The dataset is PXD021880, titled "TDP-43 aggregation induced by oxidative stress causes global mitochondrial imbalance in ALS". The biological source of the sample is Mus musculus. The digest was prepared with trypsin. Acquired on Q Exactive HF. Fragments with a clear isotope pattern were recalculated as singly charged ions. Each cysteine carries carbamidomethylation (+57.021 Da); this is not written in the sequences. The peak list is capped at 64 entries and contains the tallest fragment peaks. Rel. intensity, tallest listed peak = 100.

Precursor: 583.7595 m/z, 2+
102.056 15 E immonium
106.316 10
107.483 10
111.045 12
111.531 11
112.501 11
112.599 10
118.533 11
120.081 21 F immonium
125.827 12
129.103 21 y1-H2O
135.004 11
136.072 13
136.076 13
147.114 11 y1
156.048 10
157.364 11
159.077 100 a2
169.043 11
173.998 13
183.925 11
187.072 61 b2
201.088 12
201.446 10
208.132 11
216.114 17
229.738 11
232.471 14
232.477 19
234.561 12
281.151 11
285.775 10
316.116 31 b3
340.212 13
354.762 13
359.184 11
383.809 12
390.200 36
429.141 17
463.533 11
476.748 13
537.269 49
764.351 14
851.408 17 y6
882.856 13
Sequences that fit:
- DAEEWFNQK - 90%
Bond coverage: 3 of 8
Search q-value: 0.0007
Taxon: Mus musculus
Precursor neutral mass: 1165.504 Da
Order not fixed by the main ion series: D1-A2, E4-Q8